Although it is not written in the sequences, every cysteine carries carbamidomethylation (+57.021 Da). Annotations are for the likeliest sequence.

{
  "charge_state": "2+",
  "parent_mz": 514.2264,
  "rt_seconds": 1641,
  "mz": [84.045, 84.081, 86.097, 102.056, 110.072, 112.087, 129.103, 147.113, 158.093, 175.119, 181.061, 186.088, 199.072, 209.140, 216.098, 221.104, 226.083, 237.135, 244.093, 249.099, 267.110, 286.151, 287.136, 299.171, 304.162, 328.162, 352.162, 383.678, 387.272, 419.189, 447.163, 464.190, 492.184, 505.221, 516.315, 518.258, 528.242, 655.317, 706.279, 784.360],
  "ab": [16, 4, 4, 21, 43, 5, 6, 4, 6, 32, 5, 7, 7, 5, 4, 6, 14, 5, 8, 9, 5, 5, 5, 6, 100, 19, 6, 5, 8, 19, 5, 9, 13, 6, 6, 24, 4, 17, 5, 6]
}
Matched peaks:
y1: 175.119
y2: 304.162
y3: 419.189
y4: 518.258
y5: 655.317
y5^2: 328.162
y6: 784.360
b2: 244.093
y1-NH3: 158.093
y2-H2O: 286.151
y2-NH3: 287.136
y6-H2O^2: 383.678
b2-H2O: 226.083
b4-H2O: 492.184
b6-H2O: 706.279
a1: 102.056
a2: 216.098
parent-H2O^2: 505.221
internal HV-CO: 209.140
internal HV: 237.135
internal EH-H2O: 249.099
internal EH: 267.110
internal HVD: 352.162
immonium E-H2O: 84.045
immonium H: 110.072
immonium R-NH3: 112.087
Best hit: ENEHVDER
Certainty: confident
Mods: none | Monoisotopic mass: 1026.4367 Da | Precursor mass error: +1.6 ppm | Matched intensity: 83%

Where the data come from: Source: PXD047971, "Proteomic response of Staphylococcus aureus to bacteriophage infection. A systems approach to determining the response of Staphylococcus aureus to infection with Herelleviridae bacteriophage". The sample analysed here came from Staphylococcus aureus. Sample details: strain: SA191REV (sequence type 239); material: cells; medium: LB. The peptides come from proteins digested with trypsin. What were the spectra measured on? Q Exactive HF.